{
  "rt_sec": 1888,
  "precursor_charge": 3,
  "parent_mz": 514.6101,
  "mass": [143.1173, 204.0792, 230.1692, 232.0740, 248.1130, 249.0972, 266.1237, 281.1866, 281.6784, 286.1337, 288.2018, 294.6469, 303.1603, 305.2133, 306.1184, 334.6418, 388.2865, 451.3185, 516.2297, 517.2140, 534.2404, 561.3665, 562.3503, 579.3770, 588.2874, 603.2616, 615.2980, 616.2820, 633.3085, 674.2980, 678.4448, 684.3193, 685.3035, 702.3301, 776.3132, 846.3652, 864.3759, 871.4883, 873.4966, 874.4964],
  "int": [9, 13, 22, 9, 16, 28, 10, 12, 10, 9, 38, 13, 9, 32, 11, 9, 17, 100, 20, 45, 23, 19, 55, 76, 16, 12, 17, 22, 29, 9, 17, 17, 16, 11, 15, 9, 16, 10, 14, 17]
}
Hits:
* QHGPNVC(+57.02)AVQK(+304.21) (0.99)
PTMs: carbamidomethylation on C7 and a TMTpro tag on K11
Calculated mass: 1540.8105 Da
Precursor mass error: -1.3 ppm
Organism: Homo sapiens
Residues the ladder does not order: Q1-H2, G3-N5, C7-A8
Fragment assignments:
451.3185  y1 +K(+304.21)
579.3770  y2 +Q
678.4448  y3 +V
266.1237  b2 +QH
534.2404  b5 +GPN
633.3085  b6 +V
864.3759  b8 +C(+57.02)A
561.3665  y2-H2O
562.3503  y2-NH3
281.6784  y2-NH3²⁺
248.1130  b2-H2O
249.0972  b2-NH3
306.1184  b3-NH3
516.2297  b5-H2O
517.2140  b5-NH3
615.2980  b6-H2O
616.2820  b6-NH3
776.3132  b7-NH3
846.3652  b8-H2O
204.0792  internal C(+57.02)A-CO
232.0740  internal C(+57.02)A
305.2133  cleaved tag

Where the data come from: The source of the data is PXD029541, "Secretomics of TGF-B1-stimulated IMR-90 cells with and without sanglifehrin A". The specimen is from Homo sapiens. Conditions of this sample: strain: IMR-90; material: lung fibroblast culture supernatant (secretome); method: TMT multiplexed, Orbitrap Fusion Lumos; extract: tryptic peptides. Digest: trypsin.